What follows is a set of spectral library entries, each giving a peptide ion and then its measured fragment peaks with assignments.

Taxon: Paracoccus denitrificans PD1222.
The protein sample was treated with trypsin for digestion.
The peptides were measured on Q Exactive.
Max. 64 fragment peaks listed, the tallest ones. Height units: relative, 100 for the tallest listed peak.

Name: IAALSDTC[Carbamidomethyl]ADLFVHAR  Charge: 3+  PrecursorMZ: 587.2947
129.103	13	?
130.066	7	?
136.076	29	?
143.118	13	?
146.060	14	?
157.134	90	a2
159.092	36	?
169.134	31	?
170.061	6	?
171.113	16	?
175.119	47	y1
185.092	7	?
185.129	100	b2
187.072	12	internal AD
187.144	7	?
188.071	81	?
191.118	7	?
197.129	23	?
201.124	12	internal LS
205.097	47	?
229.118	6	internal DL
232.140	14	?
246.156	17	y2
247.108	7	?
256.166	44	b3
265.119	20	?
296.198	7	?
300.157	6	internal ADL
304.114	6	internal SDT
352.198	16	?
383.216	41	y3
482.284	27	y4
515.264	14	?
548.262	6	?
553.273	24	?
592.844	13	?
614.333	7	?
615.336	15	?
622.340	28	?
629.353	33	y5
649.385	12	?
679.853	39	?
682.313	15	?
685.368	13	?
686.371	19	?
696.325	6	y12²⁺
736.395	13	?
740.438	6	?
742.438	31	y6
746.400	16	?
753.352	43	?
771.414	11	?
792.458	12	?
806.936	6	?
852.436	16	?
857.457	33	y7
875.429	7	?
928.503	36	y8
949.477	12	?
1061.493	23	?
1088.529	17	y9
1189.580	7	y10
1304.607	7	y11
1391.650	15	y12
Match probability: 0.90

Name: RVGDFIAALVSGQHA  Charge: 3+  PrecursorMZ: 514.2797
110.072	52	Imm-H
115.087	8	?
120.081	49	Imm-F
129.103	19	?
143.118	15	?
150.059	9	?
157.134	16	internal IA-CO
171.114	11	?
171.149	21	?
175.119	29	?
176.094	8	?
177.103	31	?
183.113	6	?
185.129	13	internal IA
185.165	20	internal LV-CO
187.108	8	internal VS
201.124	7	?
205.097	12	?
209.104	13	y2-H2O
213.160	7	internal LV
227.114	100	y2
231.098	9	?
249.098	6	?
256.166	8	internal IAA
284.198	8	internal ALV
301.188	10	?
323.146	8	internal GQH
338.144	11	y3-NH3
344.182	7	?
344.692	6	b6²⁺
345.227	12	?
380.211	22	b7²⁺
382.183	12	?
402.245	7	?
410.179	16	internal SGQH
412.195	29	y4
415.729	7	b8²⁺
416.265	26	?
428.227	45	b4
481.216	7	y5-H2O
499.226	94	y5
509.247	9	?
527.295	9	?
530.306	11	?
544.323	19	?
575.295	80	b5
580.284	8	y6-H2O
598.296	59	y6
605.382	10	?
660.386	18	a6
688.378	51	b6
711.380	22	y7
731.420	14	a7
742.432	9	?
746.382	7	?
759.417	59	b7
782.415	14	y8
802.458	24	a8
830.453	85	b8
853.448	12	y9
915.543	16	a9
928.513	7	?
943.535	30	b9
999.551	7	?
Match probability: 0.99

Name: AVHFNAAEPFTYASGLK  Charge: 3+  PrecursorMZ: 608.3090
129.103	13	y1-H2O
130.050	6	?
130.087	11	y1-NH3
136.076	14	Imm-Y
143.118	15	a2
147.113	18	y1
185.165	7	?
186.124	5	?
201.087	10	internal AE
209.092	6	internal EP-H2O
217.134	72	internal PF-CO
227.104	10	internal EP
237.121	8	?
245.129	30	internal PF
249.124	4	internal FT
260.197	6	y2
265.117	7	internal TY
285.133	13	internal HF
290.161	12	b3-H2O
298.154	15	?
306.667	12	?
308.172	51	b3
312.150	7	b6-NH3²⁺
317.218	15	y3
320.664	8	b6²⁺
328.166	11	internal PFT-H2O
333.153	5	internal FNA
333.672	17	?
342.184	7	?
346.176	16	internal PFT
356.185	5	b7²⁺
399.176	8	internal HFN
404.251	34	y4
412.193	5	b8-NH3²⁺
427.246	8	a4
455.240	18	b4
470.214	9	internal HFNA
475.289	35	y5
483.260	19	y9-H2O²⁺
492.264	38	y9²⁺
541.247	10	?
569.283	28	b5
575.280	5	?
595.300	7	?
612.325	11	a6
623.296	7	b6-NH3
638.352	45	y6
640.321	78	b6
670.295	10	?
683.363	11	a7
694.335	8	b7-NH3
706.320	5	?
711.358	56	b7
721.390	5	y7-H2O
739.399	100	y7
741.418	8	?
769.366	5	?
812.407	10	a8
823.379	8	b8-NH3
840.400	59	b8
868.454	10	y8-H2O
886.467	49	y8
965.510	9	y9-H2O
983.521	67	y9
Match probability: 0.99